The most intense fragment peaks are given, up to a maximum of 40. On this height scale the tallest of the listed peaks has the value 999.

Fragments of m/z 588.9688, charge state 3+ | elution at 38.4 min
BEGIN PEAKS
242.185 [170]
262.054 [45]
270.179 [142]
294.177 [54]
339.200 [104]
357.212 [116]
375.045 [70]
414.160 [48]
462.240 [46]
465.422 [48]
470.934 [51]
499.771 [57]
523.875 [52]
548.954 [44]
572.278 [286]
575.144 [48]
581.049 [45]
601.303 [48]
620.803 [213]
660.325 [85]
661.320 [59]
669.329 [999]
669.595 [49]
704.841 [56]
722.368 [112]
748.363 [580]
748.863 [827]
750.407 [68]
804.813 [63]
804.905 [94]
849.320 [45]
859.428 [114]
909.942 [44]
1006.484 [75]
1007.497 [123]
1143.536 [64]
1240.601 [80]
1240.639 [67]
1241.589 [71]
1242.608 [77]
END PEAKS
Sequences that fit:
1. [Carbamidomethyl]-VLSAPPHFHFGQTNR (favoured, 75%)
2. something else (outside chance, 25%)
Peak assignments: a2 (242.185); b2 (270.179); b3-H2O (339.200); b3 (357.212); y9^2 (572.278); y10^2 (620.803); y11-H2O^2 (660.325); y11^2 (669.329); y12^2 (704.841); y6 (722.368); y13^2 (748.363); y13^2 isotope (748.863); y14^2 (804.905); y7 (859.428); y8 (1006.484); y9 (1143.536); y10 (1240.601)

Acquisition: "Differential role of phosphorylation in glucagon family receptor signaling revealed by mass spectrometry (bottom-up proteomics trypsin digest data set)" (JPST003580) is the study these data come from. Sample from Homo sapiens. Conditions of this sample: strain: FreeStyle 293-F; material: cells; treatment: GIP (1-42); dose: 1 µM; time: 10 min. Protease: trypsin.